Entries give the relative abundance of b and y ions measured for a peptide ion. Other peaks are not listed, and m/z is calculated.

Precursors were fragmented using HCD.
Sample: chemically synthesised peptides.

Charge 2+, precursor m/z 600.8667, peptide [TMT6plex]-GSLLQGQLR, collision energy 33
175.119 : 100 = y1+
487.308 : 67 = b3+
600.392 : 100 = b4+
728.450 : 33 = b5+
913.530 : 67 = b7+
914.542 : 33 = y8+

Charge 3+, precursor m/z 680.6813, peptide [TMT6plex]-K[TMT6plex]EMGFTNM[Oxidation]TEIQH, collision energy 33
156.077 : 100 = y1+
284.135 : 9 = y2+
294.218 : 1 = b1++
358.739 : 8 = b2++
397.219 : 6 = y3+
424.259 : 4 = b3++
452.770 : 6 = b4++
526.304 : 11 = b5++
576.828 : 13 = b6++
587.428 : 2 = b1+
627.310 : 1 = y5+
633.849 : 41 = b7++
707.367 : 15 = b8++
757.891 : 10 = b9++
822.412 : 27 = b10++
878.954 : 7 = b11++
904.533 : 1 = b4+
942.984 : 4 = b12++
1051.601 : 3 = b5+
1152.649 : 2 = b6+
1266.692 : 3 = b7+

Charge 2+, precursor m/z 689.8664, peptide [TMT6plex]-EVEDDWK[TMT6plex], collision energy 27
359.213 : 26 = b1+
376.276 : 10 = y1+
458.281 : 13 = b2+
562.355 : 100 = y2+
587.324 : 13 = b3+
677.382 : 40 = y3+
702.351 : 44 = b4+
792.409 : 10 = y4+
817.378 : 88 = b5+
921.452 : 11 = y5+
1003.457 : 5 = b6+
1020.520 : 14 = y6+

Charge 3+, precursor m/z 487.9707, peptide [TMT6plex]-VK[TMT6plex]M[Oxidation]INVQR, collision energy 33
175.119 : 100 = y1+
303.178 : 5 = y2+
315.190 : 2 = y5++
329.239 : 16 = b1+
343.752 : 27 = b2++
402.246 : 5 = y3+
417.270 : 20 = b3++
473.812 : 17 = b4++
516.289 : 13 = y4+
530.833 : 44 = b5++
567.337 : 14 = y7++
580.367 : 26 = b6++
629.373 : 6 = y5+
644.397 : 26 = b7++

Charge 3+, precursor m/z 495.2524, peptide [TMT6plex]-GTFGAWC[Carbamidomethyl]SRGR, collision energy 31
175.119 : 22 = y1+
232.140 : 13 = y2+
238.140 : 11 = y4++
287.192 : 3 = b1+
318.156 : 7 = y5++
388.242 : 16 = y3+
411.195 : 11 = y6++
446.714 : 5 = y7++
475.225 : 4 = y8++
475.274 : 6 = y4+
535.308 : 10 = b3+
548.759 : 9 = y9++
592.329 : 65 = b4+
599.283 : 7 = y10++
626.808 : 11 = b9++
663.366 : 100 = b5+
849.446 : 17 = b6+
1009.476 : 2 = b7+
1096.510 : 1 = y9+

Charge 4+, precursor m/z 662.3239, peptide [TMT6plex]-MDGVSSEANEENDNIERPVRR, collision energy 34
175.119 : 62 = y1+
342.225 : 7 = y5++
476.238 : 19 = b2+
520.310 : 36 = y8++
533.259 : 74 = b3+
547.608 : 13 = y13+++
577.823 : 16 = y9++
632.328 : 100 = b4+
634.845 : 43 = y10++
699.366 : 82 = y11++
719.360 : 60 = b5+
763.887 : 57 = y12++
806.392 : 43 = b6+
820.909 : 83 = y13++
856.427 : 60 = y14++
920.948 : 15 = y15++
935.434 : 36 = b7+
964.464 : 6 = y16++
1006.471 : 18 = b8+

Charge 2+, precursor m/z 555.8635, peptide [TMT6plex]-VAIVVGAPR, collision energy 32
329.239 : 67 = b1+
513.360 : 33 = b3+
612.428 : 67 = b4+
768.518 : 33 = b6+
782.488 : 100 = y8+
839.555 : 67 = b7+

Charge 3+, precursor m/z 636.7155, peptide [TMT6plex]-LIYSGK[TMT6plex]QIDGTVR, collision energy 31
175.119 : 24 = y1+
274.187 : 2 = y2+
343.254 : 17 = b1+
432.257 : 66 = y4+
456.338 : 10 = b2+
547.283 : 3 = y5+
560.860 : 7 = b6++
573.346 : 1 = y8++
601.856 : 3 = y9++
619.402 : 5 = b3+
624.889 : 11 = b7++
645.372 : 7 = y10++
660.367 : 2 = y6+
681.431 : 9 = b8++
706.434 : 3 = b4+
726.904 : 18 = y11++
738.945 : 100 = b9++
763.455 : 1 = b5+
767.456 : 7 = b10++
783.446 : 24 = y12++
788.426 : 3 = y7+
817.980 : 20 = b11++
867.514 : 20 = b12++

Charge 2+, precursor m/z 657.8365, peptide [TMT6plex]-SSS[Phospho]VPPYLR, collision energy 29
175.119 : 35 = y1+
288.203 : 12 = y2+
317.202 : 15 = b1+
404.234 : 8 = b2+
451.266 : 2 = y3+
548.319 : 6 = y4+
571.233 : 5 = b3+
645.372 : 100 = y5+
670.301 : 8 = b4+
744.440 : 28 = y6+
1027.470 : 4 = b7+
1140.554 : 4 = b8+

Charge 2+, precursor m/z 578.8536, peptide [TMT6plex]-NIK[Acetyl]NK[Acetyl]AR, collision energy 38
175.119 : 100 = y1+
246.156 : 12 = y2+
344.213 : 72 = b1+
416.262 : 12 = y3+
456.279 : 16 = b5++
457.297 : 42 = b2+
530.305 : 12 = y4+
627.403 : 29 = b3+
700.410 : 15 = y5+
741.446 : 25 = b4+
813.494 : 13 = y6+

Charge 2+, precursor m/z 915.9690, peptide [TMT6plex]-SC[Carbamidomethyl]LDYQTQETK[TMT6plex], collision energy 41
317.202 : 21 = b1+
376.276 : 29 = y1+
477.233 : 32 = b2+
477.323 : 28 = y2+
590.317 : 14 = b3+
606.366 : 13 = y3+
705.344 : 100 = b4+
734.425 : 9 = y4+
835.472 : 16 = y5+
868.407 : 18 = b5+
963.531 : 6 = y6+
996.466 : 16 = b6+
1097.513 : 6 = b7+
1126.594 : 7 = y7+
1225.572 : 3 = b8+

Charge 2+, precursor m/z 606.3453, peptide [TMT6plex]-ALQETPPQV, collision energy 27
301.207 : 1 = b1+
343.198 : 12 = y3+
414.291 : 2 = b2+
440.250 : 87 = y4+
541.298 : 2 = y5+
542.350 : 4 = b3+
671.393 : 15 = b4+
772.440 : 100 = b5+
869.493 : 1 = b6+
1094.604 : 1 = b8+

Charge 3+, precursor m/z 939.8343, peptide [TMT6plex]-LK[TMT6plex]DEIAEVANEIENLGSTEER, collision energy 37
175.119 : 11 = y1+
304.162 : 10 = y2+
343.254 : 5 = b1+
350.760 : 4 = b2++
408.273 : 29 = b3++
433.204 : 6 = y3+
472.794 : 27 = b4++
529.337 : 21 = b5++
564.855 : 29 = b6++
621.284 : 4 = y5+
629.376 : 100 = b7++
678.305 : 18 = y6+
678.911 : 40 = b8++
714.429 : 29 = b9++
771.451 : 23 = b10++
791.389 : 7 = y7+
815.539 : 6 = b3+
835.972 : 29 = b11++
892.514 : 3 = b12++
905.432 : 16 = y8+
944.582 : 7 = b4+
957.035 : 4 = b13++
1014.057 : 3 = b14++
1034.475 : 26 = y9+
1057.666 : 5 = b5+
1128.703 : 6 = b6+
1147.559 : 16 = y10+
1257.745 : 11 = b7+
1276.602 : 6 = y11+
1356.814 : 4 = b8+
1390.645 : 14 = y12+
1427.851 : 3 = b9+
1461.682 : 16 = y13+
1560.750 : 4 = y14+

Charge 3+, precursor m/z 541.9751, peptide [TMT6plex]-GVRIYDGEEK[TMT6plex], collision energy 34
271.684 : 36 = b3++
287.192 : 7 = b1+
376.276 : 45 = y1+
386.260 : 16 = b2+
467.271 : 100 = b6++
505.318 : 40 = y2+
560.303 : 9 = b8++
624.825 : 9 = b9++
691.382 : 86 = y4+
806.409 : 28 = y5+
933.536 : 15 = b6+
969.473 : 18 = y6+
1082.557 : 9 = y7+
1119.600 : 6 = b8+
1248.642 : 7 = b9+